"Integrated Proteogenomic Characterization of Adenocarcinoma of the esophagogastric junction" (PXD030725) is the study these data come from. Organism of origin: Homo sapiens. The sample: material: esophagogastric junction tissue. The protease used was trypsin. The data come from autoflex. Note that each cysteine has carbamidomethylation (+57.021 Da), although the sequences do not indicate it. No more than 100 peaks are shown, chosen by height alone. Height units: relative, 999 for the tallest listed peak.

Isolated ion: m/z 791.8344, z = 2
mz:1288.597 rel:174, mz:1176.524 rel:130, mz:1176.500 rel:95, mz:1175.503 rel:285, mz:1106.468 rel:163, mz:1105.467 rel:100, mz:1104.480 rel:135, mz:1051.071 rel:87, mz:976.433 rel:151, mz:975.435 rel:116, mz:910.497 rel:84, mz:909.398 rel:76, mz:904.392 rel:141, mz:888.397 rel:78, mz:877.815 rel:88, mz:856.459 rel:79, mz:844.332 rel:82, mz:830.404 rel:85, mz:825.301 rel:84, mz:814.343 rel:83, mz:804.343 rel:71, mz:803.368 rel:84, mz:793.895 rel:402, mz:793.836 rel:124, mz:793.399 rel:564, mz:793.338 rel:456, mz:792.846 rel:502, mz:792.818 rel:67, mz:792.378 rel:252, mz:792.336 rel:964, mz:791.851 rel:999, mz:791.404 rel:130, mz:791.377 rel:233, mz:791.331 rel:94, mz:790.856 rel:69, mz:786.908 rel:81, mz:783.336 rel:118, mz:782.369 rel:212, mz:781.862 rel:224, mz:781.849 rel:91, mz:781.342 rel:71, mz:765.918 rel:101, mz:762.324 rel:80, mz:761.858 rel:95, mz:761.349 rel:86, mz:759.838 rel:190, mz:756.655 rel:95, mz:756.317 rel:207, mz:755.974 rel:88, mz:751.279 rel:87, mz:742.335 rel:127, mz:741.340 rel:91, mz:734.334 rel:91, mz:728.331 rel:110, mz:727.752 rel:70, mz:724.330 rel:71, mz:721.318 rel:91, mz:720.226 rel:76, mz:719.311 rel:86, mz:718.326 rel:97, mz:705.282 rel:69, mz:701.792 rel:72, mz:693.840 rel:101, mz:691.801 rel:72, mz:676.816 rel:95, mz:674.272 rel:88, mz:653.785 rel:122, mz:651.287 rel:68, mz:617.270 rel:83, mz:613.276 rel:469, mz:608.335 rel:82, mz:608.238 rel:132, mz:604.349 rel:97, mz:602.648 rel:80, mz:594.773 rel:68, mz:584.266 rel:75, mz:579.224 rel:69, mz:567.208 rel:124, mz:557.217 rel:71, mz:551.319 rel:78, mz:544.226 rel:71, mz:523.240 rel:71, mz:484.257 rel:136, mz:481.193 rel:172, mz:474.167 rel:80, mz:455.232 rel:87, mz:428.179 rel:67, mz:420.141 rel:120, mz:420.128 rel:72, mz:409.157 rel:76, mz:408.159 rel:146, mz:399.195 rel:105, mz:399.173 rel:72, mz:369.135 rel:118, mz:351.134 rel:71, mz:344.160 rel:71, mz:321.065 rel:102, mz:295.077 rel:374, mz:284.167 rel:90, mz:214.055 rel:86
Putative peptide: M(+15.99)M(+15.99)IAEAYQSMYGR (0.99)
Chemical formula: C66H103N17O22S3; Calculated monoisotopic mass: 1581.6626 Da; Share of listed intensity explained: 18%; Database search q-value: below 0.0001; Protein: Annexin A10 (ANXA10, Q9UJ72); Protein positions: 53-65; Species: Homo sapiens; Measured neutral mass: 1581.654 Da; Residues the ladder does not order: S9-R13
What each peak is:
ion	m/z
y5	613.276
b2	295.077
y10	1175.503
prec-CH4SO++	759.838
y11	1288.597
b3	408.159
y7	904.392
y9	1104.480
b5	608.238
prec-NH3++	783.336
y8	975.435
y12++	718.326
y10 iso1	1176.500
y6	741.340
y9-NH3++	544.226